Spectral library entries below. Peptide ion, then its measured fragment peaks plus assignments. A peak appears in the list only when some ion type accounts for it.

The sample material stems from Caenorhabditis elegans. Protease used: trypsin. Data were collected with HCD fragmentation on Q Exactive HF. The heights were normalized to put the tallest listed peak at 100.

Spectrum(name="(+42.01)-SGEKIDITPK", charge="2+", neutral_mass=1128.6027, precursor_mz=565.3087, masses=[84.044, 84.081, 86.097, 101.107, 102.055, 129.102, 130.086, 147.113, 187.071, 226.155, 244.165, 345.212, 458.300, 557.292, 672.318, 686.414], heights=[7, 42, 49, 5, 16, 100, 12, 26, 5, 18, 87, 5, 4, 6, 17, 6], ion=["Imm-E-H2O", "Imm-K-NH3", "Imm-L/I", "Imm-K", "a1", "y1-H2O", "y1-NH3", "y1", "b2", "y2-H2O", "y2", "y3", "y4", "b5", "b6", "y6"])
Reliability: 0.99

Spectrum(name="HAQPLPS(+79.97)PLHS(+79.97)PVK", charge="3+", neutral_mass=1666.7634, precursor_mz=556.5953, masses=[129.103, 130.087, 147.113, 181.109, 209.104, 319.153, 337.162, 339.206, 343.237, 380.232, 434.213, 547.301, 549.316, 1023.517], heights=[44, 37, 40, 13, 59, 52, 100, 8, 14, 9, 11, 35, 16, 14], ion=["y1-H2O", "y1-NH3", "y1", "a2", "b2", "b3-H2O", "b3", "QPL internal", "y3", "y7-H3PO4 2+", "b4", "b5", "y5-H3PO4", "y9-H3PO4"])
Reliability: 0.99

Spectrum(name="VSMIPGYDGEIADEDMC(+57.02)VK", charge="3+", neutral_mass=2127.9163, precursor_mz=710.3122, masses=[147.113, 155.081, 159.077, 159.113, 185.128, 187.071, 187.107, 219.080, 245.076, 246.181, 290.151, 300.137, 302.098, 318.147, 332.163, 360.102, 403.237, 406.211, 407.104, 431.142, 431.231, 433.171, 490.194, 537.252, 619.235, 652.279, 763.311, 781.321, 849.851, 896.348, 949.370, 967.385, 1049.463, 1080.467, 1266.528, 1381.560], heights=[16, 19, 5, 7, 4, 12, 15, 9, 6, 12, 8, 100, 10, 61, 5, 9, 22, 28, 5, 5, 14, 52, 8, 31, 65, 27, 7, 32, 21, 61, 5, 83, 13, 22, 12, 8], ion=["y1", "PG internal", "GE-CO internal", "a2", "IA internal", "GE internal", "b2", "SM internal", "DE internal", "y2", "a3", "b3-H2O", "DGE internal", "b3", "SMI internal", "DED internal", "a4", "y3", "DMC(+57.02) internal", "ADED internal", "b4", "PGYD internal", "PGYDG internal", "y4", "PGYDGE internal", "y5", "y6-H2O", "y6", "y15 2+", "y7", "y8-H2O", "y8", "b10", "y9", "y11", "y12"])
Reliability: 0.99